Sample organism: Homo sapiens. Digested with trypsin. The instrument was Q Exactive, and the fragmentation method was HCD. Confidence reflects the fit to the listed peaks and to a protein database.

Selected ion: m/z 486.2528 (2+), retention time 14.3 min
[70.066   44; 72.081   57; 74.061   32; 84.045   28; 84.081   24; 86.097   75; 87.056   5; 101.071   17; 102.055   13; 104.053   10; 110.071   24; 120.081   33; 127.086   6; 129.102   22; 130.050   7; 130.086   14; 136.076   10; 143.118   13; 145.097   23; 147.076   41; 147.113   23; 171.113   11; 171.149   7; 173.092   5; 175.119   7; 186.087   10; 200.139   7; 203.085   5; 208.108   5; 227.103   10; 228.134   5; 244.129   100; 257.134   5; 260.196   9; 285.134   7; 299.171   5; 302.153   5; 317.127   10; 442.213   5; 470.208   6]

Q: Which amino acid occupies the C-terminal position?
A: Glutamine (Q).

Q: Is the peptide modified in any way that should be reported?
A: None to report.

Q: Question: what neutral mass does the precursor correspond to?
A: A neutral mass of 970.491 Da follows from (m/z − 1.00728) × 2.

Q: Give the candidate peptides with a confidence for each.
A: VAMANIQPQ
Certainty: 95%
Alternative assignments: none close

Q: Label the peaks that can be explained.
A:
P immonium: 70.066
V immonium: 72.081
Q-17 immonium: 84.045
L/I immonium: 86.097
N immonium: 87.056
Q immonium: 101.071
M immonium: 104.053
y1-17: 130.050
a2: 143.118
y1: 147.076
b2: 171.113
internal AN: 186.087
internal NI-28: 200.139
internal AM: 203.085
y2-17: 227.103
internal NI: 228.134
y2: 244.129
internal ANI: 299.171
b3: 302.153
internal MAN: 317.127
b5-17: 470.208